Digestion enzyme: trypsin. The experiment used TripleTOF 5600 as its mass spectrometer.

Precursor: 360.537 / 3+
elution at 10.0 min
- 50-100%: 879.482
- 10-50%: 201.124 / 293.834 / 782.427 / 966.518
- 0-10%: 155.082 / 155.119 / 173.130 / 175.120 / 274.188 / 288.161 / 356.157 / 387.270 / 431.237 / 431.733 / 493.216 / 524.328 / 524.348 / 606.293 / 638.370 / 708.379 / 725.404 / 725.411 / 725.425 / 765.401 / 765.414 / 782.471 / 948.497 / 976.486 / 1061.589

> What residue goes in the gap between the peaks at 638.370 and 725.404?
Gap 87.034: serine (S), residue mass 87.032.

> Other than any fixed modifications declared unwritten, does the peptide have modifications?
None.

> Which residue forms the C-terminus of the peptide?
Residue: arginine (R).

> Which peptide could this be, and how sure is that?
#1 LSPGSNHIVR: 0.99

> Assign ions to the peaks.
155.082 int(PG) | 173.130 a2 | 175.120 y1 | 201.124 b2 | 274.188 y2 | 293.834 y8+++ | 356.157 int(PGSN) | 387.270 y3 | 431.237 y8-H2O++ | 431.733 y8-NH3++ | 493.216 int(PGSNH) | 524.328 y4 | 638.370 y5 | 708.379 y6-NH3 | 725.404 y6 | 765.401 y7-NH3 | 782.427 y7 | 879.482 y8 | 948.497 y9-H2O | 966.518 y9